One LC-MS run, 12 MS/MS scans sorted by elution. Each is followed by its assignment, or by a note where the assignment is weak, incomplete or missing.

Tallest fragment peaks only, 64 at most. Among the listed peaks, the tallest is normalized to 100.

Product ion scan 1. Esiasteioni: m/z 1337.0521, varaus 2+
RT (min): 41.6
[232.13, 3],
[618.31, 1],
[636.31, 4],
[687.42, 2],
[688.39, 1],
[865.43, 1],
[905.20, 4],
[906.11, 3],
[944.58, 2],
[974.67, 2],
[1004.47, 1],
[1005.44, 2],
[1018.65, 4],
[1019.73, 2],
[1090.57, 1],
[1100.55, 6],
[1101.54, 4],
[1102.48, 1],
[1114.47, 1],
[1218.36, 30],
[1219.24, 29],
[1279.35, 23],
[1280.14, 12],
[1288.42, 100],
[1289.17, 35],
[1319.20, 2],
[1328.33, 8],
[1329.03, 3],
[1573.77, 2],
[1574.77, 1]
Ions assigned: y5+ = 636.31 | a5+ = 687.42 | y9+ = 1100.55 | precursor-H2O++ = 1328.33 | precursor-NH3++ = 1329.03 | b12+ = 1573.77 | b12+ iso1 = 1574.77
Best match: ENVEY[+79.9663]IEREESDGEYDEFGRK (30%); or ENVEYIEREES[+79.9663]DGEYDEFGRK (25%)

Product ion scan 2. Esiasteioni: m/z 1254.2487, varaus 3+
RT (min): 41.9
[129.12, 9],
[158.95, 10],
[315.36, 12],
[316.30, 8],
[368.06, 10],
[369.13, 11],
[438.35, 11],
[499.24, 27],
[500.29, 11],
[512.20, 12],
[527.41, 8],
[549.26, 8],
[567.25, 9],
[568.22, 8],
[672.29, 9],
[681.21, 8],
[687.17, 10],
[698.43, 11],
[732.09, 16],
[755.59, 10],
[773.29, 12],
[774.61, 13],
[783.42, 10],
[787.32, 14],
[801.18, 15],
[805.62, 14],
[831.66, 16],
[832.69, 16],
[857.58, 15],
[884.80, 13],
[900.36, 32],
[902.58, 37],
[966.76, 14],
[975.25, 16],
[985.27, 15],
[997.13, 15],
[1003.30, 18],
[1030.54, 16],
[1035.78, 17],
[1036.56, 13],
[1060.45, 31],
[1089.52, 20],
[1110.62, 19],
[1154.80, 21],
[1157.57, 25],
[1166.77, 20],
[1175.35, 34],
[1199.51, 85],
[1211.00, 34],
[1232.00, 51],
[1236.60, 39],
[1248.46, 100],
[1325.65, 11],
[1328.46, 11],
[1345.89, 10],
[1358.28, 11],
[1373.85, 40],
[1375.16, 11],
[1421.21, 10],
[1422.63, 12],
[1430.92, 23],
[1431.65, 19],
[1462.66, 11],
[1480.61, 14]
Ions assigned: y1-H2O+ = 129.12 | y4-H2O+ = 549.26 | y4+ = 567.25 | b7+ = 672.29 | a8+ = 773.29 | b8+ = 801.18 | y14++ = 805.62 | b9+ = 900.36 | y16++ = 902.58 | y17++ = 966.76 | y28+++ = 1030.54 | y19++ = 1060.45 | y20++ or b22-H2O++ = 1110.62 | y31+++ = 1154.80 | y21++ = 1175.35 | y22++ = 1232.00 | y25++ = 1373.85 | y26++ = 1430.92 | y27++ = 1480.61
Best match: LGAGEEDEVNGNLLETDAEGHSEATKGNLNQQYEK at M+1 (75%); or LGAGEEDEVN[+0.9840]GNLLETDAEGHSEATKGNLNQQYEK (10%)

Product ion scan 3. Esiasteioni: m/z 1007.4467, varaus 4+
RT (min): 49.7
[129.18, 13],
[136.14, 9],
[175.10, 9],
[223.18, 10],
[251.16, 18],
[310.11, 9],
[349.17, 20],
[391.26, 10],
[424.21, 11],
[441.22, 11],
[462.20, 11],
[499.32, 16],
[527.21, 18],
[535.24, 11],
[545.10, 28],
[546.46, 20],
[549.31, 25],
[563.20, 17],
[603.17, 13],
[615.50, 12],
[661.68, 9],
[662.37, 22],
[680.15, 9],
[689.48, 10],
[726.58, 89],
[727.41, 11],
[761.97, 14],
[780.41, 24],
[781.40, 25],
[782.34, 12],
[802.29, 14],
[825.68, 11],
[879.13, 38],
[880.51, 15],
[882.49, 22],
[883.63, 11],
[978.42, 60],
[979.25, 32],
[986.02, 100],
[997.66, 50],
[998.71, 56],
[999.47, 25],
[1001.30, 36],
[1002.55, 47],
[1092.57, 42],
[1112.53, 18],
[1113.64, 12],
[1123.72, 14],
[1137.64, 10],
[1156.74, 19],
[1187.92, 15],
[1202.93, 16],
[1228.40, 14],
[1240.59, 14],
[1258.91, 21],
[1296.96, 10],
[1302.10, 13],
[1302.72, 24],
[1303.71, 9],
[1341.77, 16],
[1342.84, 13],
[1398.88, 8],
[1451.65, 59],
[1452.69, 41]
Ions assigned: y1-H2O+ = 129.18 | imm. Y = 136.14 | y2+ = 310.11 | y3+ = 424.21 | y4-NH3+ = 535.24 | b12++ = 661.68 | y5+ or y10++ = 680.15 | b7+ = 802.29 | b17-H2O++ = 882.49 | y16++ = 1001.30 | precursor-H2O++++ = 1002.55 | b10+ = 1137.64 | y22++ = 1302.10
Best match: HDSYGNQFSTQGTPSSSPFPSQQTTMYQQQQQNYK at M+1 (35%); or HDSYGNQFSTQGTPSSSPFPSQQTTMYQ[+0.9840]QQQQNYK (15%); or HDSYGNQFSTQGTPSSSPFPSQQTTMYQQ[+0.9840]QQQNYK (15%); or HDSYGNQFSTQGTPSSSPFPSQQTTMYQQQ[+0.9840]QQNYK (15%)

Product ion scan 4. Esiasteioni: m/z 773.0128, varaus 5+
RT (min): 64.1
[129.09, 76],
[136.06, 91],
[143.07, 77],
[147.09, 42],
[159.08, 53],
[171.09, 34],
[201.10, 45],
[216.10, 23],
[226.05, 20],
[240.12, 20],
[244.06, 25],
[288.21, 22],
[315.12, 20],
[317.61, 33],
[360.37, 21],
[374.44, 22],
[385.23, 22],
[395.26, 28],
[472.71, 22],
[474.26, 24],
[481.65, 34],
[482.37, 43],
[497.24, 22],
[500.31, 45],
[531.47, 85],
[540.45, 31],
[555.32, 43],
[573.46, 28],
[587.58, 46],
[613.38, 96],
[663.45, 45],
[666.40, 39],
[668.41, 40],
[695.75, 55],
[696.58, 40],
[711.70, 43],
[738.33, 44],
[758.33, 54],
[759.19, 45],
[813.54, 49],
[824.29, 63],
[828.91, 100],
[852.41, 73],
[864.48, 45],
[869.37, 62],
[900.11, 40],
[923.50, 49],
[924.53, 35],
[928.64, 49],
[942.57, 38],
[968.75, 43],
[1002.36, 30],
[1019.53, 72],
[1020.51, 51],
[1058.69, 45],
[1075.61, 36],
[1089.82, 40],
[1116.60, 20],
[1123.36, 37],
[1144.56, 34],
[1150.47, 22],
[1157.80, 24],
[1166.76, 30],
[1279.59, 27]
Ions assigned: y1+ = 147.09 | b7++ = 374.44 | y3-H2O+ = 385.23 | b5+ = 497.24 | b10++ = 531.47 | y5+ = 613.38 | b20+++ = 711.70 | y7+ = 813.54 | y22+++ = 824.29 | y8+ = 928.64 | b21++ = 1123.36 | b22++ = 1166.76
Best match: RVGLAHISQVISEVDGNRVTLSQENTQDSLPLQQK at M+1 (85%)

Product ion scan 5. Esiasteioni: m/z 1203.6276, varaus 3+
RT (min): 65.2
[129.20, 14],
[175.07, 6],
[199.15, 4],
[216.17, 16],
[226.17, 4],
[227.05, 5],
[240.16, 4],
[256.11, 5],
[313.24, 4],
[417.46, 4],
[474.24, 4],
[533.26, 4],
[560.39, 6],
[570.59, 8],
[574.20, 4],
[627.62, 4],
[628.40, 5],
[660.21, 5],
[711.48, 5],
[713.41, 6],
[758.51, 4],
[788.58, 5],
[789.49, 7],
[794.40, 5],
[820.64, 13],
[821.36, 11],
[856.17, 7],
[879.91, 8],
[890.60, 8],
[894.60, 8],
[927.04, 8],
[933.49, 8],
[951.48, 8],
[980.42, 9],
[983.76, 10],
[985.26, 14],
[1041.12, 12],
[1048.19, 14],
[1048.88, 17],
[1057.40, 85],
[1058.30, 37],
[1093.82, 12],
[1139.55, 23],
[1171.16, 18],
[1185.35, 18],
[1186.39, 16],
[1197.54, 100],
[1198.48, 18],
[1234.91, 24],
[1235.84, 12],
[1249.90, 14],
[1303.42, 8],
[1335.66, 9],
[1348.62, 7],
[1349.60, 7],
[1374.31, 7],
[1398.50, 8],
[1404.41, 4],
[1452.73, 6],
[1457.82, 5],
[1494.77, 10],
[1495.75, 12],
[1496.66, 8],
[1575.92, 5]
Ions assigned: none made
Best match: unassigned

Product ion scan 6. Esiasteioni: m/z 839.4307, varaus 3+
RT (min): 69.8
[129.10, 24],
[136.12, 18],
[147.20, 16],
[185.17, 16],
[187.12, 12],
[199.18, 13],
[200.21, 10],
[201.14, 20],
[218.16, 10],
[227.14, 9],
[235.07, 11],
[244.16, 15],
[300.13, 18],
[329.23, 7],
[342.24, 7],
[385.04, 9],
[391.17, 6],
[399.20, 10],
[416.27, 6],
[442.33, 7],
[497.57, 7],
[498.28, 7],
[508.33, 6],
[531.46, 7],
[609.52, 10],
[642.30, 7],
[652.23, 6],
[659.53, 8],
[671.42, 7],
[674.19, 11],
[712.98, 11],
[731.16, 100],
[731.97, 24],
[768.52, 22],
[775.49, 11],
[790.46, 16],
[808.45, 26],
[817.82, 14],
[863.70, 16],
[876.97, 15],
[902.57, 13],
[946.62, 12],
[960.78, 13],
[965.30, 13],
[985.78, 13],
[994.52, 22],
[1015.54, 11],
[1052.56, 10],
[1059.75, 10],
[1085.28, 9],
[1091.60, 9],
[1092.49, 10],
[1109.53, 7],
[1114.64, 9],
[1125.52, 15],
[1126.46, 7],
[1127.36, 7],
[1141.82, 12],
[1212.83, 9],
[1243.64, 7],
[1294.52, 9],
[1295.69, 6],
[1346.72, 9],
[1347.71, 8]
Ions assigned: y1-H2O+ = 129.10 | y1+ = 147.20 | y2-NH3+ = 227.14 | y2+ = 244.16 | y3-H2O+ = 329.23 | b6+ = 671.42 | b7+ = 768.52 | b19++ = 1085.28 | y9+ = 1092.49 | b10+ = 1125.52 | b10+ iso1 = 1126.46
Best match: EIPETTPVEEVKALFKNENCPK at M+1 (60%)

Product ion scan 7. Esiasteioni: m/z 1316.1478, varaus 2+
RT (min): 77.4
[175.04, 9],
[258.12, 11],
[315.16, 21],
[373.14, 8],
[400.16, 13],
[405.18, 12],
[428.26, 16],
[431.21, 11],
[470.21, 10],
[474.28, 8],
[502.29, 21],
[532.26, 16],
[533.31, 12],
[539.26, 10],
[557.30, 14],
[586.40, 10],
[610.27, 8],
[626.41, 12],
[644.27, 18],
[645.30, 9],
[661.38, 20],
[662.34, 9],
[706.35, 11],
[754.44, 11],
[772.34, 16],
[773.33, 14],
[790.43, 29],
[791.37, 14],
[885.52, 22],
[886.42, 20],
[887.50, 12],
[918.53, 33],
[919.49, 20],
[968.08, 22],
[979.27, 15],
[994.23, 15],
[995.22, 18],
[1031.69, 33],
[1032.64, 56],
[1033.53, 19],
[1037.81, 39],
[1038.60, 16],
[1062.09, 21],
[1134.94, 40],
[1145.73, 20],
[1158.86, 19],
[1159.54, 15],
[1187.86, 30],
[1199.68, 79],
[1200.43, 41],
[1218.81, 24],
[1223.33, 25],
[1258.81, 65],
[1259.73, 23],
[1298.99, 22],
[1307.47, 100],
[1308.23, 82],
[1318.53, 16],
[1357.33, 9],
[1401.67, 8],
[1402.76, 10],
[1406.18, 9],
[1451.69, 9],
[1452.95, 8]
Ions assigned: b3+ = 258.12 | b4+ = 315.16 | a5+ = 400.16 | b5+ = 428.26 | y3+ = 431.21 | y4+ = 532.26 | b6-H2O+ = 539.26 | b6+ = 557.30 | b7-H2O+ = 626.41 | b7+ = 644.27 | b7+ iso1 = 645.30 | y5+ = 661.38 | y5+ iso1 = 662.34 | b8-H2O+ = 754.44 | b8+ = 772.34 | y6+ = 790.43 | y6+ iso1 = 791.37 | b9+ = 885.52 | y7+ = 919.49 | y8+ = 1032.64 | y8+ iso1 = 1033.53 | y17++ = 1037.81 | y9+ = 1145.73 | y20++ = 1187.86 | y21++ = 1223.33 | y22++ = 1258.81 | precursor-H2O++ = 1307.47 | y11+ = 1402.76
Best match: DAAGLESQLQDTQELLQ[+0.9840]EETRQK (55%); or DAAGLESQLQDTQELLQEETRQ[+0.9840]K (20%); or DAAGLESQLQDTQELLQEETRQK at M+1 (5%)

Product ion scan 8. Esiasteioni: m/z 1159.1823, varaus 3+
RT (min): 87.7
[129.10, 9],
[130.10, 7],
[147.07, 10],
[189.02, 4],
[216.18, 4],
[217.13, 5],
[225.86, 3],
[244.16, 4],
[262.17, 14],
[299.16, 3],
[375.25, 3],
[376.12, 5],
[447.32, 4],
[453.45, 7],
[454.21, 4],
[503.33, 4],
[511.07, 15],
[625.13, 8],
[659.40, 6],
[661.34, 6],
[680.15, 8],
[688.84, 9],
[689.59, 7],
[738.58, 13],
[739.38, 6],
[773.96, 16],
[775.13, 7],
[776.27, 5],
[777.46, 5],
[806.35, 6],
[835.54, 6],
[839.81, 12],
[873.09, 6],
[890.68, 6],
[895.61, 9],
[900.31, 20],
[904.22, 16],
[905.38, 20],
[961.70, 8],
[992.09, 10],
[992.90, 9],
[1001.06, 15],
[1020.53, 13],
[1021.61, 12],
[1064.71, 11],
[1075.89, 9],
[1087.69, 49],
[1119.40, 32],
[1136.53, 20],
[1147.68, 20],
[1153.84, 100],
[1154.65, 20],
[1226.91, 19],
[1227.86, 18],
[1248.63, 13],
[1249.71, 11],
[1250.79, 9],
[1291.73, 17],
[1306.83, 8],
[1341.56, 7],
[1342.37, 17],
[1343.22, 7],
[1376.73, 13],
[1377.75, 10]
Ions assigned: none made
Best match: unidentified

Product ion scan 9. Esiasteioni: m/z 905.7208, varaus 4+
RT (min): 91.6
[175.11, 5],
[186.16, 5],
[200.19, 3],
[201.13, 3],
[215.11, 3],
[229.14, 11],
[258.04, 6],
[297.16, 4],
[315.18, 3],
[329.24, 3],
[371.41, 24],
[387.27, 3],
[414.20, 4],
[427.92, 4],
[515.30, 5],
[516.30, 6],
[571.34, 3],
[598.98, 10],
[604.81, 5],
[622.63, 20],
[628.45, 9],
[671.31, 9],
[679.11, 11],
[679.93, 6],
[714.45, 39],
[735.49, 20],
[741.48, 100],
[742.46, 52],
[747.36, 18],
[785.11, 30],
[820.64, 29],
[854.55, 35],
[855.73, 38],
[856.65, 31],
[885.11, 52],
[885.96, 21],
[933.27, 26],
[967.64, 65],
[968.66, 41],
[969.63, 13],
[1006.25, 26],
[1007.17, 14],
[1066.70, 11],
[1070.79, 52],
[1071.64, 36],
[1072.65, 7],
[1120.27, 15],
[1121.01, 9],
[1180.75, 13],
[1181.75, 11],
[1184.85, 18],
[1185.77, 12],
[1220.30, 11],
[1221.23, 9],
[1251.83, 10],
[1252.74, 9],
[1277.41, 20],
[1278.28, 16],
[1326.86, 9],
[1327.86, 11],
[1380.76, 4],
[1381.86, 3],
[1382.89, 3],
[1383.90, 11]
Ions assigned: y1+ = 175.11 | b6++ or y6++ = 371.41 | y3+ = 387.27 | y7++ = 427.92 | b4+ = 515.30 | y4+ = 516.30 | b17+++ = 604.81 | b18+++ = 628.45 | b19+++ = 671.31 | b12++ = 679.11 | b20+++ = 714.45 | b13++ = 735.49 | y6+ = 741.48 | y6+ iso1 = 742.46 | b21+++ = 747.36 | b14++ = 785.11 | b15++ = 820.64 | y7+ = 854.55 | b16++ = 855.73 | b25+++ = 885.11 | b18-H2O++ = 933.27 | y8+ = 967.64 | y8+ iso1 = 968.66 | b19++ = 1006.25 | y9+ = 1066.70 | b20++ = 1070.79 | b21++ = 1120.27 | y10+ = 1180.75 | y10+ iso1 = 1181.75 | b22++ = 1184.85 | b23++ = 1220.30 | y11+ = 1251.83 | y11+ iso1 = 1252.74 | b24++ = 1277.41 | b25++ = 1326.86 | y12+ = 1380.76 | y12+ iso1 = 1381.86
Best match: MVFHPEREGGSEIVAATAQEVEANVLIPQEVLR at M+1 (85%)

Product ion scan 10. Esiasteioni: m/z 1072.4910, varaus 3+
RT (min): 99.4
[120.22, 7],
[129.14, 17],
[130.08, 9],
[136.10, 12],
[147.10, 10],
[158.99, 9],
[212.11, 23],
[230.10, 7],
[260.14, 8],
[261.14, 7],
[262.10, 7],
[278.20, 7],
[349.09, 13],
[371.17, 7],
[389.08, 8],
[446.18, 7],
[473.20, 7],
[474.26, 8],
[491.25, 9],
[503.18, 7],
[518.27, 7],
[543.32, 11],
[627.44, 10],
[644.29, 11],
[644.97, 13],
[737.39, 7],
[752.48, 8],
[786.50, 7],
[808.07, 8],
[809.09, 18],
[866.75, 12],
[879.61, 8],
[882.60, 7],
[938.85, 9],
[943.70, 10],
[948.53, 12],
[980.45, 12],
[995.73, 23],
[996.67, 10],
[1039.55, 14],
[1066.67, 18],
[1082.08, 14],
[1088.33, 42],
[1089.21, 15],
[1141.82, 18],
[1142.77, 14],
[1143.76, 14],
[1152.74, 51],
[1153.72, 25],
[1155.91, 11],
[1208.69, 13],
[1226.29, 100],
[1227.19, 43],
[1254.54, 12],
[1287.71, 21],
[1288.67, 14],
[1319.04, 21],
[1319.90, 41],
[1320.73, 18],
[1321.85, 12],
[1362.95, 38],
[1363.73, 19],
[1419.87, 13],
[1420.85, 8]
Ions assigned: imm. F = 120.22 | y1-H2O+ = 129.14 | y1+ = 147.10 | b3-H2O+ = 212.11 | b3+ = 230.10 | y2+ = 260.14 | y3-H2O+ = 371.17 | y3+ = 389.08 | b5-H2O+ = 473.20 | b5-NH3+ = 474.26 | b5+ = 491.25 | y4+ = 518.27 | y11++ = 644.29 | y13++ = 752.48 | y14++ = 809.09 | y15++ = 866.75 | y17++ = 995.73 | y19++ = 1088.33 | y20++ = 1152.74 | y21++ = 1226.29 | y11+ = 1287.71 | y11+ iso1 = 1288.67 | y22++ = 1319.04 | y23++ = 1362.95 | y24++ = 1419.87
Best match: ASAFNSWFENAEEDLTDPVRCNSLEEIK at M+1 (65%); or ASAFNSWFENAEEDLTDPVRCN[+0.9840]SLEEIK (15%)

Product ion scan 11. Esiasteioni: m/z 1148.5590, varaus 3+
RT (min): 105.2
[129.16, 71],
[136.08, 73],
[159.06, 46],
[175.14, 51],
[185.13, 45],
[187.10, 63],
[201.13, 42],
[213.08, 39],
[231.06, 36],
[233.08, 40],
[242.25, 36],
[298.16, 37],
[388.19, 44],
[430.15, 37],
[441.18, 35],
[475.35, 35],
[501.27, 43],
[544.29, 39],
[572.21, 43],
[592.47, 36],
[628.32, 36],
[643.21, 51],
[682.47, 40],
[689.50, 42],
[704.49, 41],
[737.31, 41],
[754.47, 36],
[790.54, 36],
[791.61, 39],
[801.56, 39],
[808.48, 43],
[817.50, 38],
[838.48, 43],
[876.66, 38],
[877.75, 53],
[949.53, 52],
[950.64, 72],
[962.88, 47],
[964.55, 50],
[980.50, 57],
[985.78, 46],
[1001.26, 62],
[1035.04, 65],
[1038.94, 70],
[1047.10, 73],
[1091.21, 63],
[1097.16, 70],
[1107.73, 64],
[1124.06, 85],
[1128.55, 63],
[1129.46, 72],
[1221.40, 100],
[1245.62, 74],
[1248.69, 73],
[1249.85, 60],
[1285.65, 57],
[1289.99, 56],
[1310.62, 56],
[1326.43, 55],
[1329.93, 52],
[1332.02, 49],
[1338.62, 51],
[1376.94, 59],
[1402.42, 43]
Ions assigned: none made
Best match: none found

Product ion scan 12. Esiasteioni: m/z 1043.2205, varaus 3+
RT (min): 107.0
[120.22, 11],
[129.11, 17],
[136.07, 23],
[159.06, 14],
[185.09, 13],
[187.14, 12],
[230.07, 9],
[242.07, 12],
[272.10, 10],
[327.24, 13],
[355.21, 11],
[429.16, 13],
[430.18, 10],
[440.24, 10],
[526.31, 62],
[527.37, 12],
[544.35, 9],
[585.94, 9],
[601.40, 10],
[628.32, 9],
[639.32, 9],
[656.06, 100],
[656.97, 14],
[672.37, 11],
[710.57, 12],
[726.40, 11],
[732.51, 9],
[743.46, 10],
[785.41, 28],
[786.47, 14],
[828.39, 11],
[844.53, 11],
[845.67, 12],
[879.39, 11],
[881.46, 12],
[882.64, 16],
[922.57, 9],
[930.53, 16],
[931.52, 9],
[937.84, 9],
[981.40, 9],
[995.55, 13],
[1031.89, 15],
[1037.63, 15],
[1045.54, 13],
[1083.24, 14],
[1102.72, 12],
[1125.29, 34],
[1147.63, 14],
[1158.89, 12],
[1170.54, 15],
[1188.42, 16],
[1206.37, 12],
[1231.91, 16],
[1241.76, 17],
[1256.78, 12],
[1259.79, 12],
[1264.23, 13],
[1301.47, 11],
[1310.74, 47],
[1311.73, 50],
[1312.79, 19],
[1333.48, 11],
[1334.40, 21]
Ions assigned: y1-H2O+ = 129.11 | imm. Y = 136.07 | imm. W = 159.06 | b2+ = 185.09 | b3+ = 242.07 | a4+ = 327.24 | b4+ = 355.21 | y4+ = 429.16 | y5+ = 526.31 | y5+ iso1 = 527.37 | y6+ = 639.32 | y11++ = 656.06 | b7+ = 732.51 | b16-H2O++ = 785.41 | y8+ = 930.53 | y8+ iso1 = 931.52 | b13-H2O+ = 1241.76 | b13+ = 1259.79 | b24++ = 1301.47 | y11+ = 1310.74
Best match: ALGILTYLGQSAAEAQTQPPWYQLPPGQK at M+1 (90%)

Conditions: Sample organism: Mus musculus. Conditions of this sample: strain: TX1072 female embryonic stem cell line or derived clone; material: embryonic stem cell nuclear extract; extract: anti-FLAG immunoprecipitation, on-bead digest. Digested with trypsin. MS instrument: Orbitrap Fusion | fragmentation: HCD. MS2 resolution: low (0.5 m/z tolerance).